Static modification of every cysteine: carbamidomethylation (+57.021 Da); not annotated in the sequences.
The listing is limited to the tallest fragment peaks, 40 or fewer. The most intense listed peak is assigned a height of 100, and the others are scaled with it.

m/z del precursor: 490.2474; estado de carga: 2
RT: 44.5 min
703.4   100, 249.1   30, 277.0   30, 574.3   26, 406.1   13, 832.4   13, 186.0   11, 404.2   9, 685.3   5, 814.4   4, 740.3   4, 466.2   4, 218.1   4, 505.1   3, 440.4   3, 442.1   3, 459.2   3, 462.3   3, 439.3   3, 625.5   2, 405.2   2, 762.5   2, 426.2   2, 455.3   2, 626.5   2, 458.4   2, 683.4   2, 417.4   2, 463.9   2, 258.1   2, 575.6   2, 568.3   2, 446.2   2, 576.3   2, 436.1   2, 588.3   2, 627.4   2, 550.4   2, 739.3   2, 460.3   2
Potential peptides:
#1 FEEVAWAK, 0.99
Elemental formula: C47H66N10O13 | Precursor error: -0.9 ppm | Cleavages seen: 6 of 7 | Precursor neutral mass: 978.480 Da | Order not fixed by the main ion series: A7-K8
Annotation: [(218.1, "y2"), (249.1, "a2"), (277.0, "b2"), (404.2, "y3"), (405.2, "y3 isotope"), (406.1, "b3"), (505.1, "b4"), (574.3, "y5"), (576.3, "b5"), (685.3, "y6-H2O"), (703.4, "y6"), (814.4, "y7-H2O"), (832.4, "y7")]

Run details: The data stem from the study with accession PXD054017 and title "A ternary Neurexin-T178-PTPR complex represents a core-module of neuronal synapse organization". Species in the dataset: Mus musculus and Rattus norvegicus. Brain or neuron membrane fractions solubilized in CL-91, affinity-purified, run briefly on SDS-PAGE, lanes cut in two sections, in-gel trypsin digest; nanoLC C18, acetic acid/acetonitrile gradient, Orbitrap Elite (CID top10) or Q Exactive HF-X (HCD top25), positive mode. The sample: material: brain membrane fraction; treatment: affinity purification with anti-GBRA1; method: Orbitrap Elite, CID top10. The proteins had been digested by trypsin. Low-resolution MS/MS; allow 0.5 m/z on fragment masses.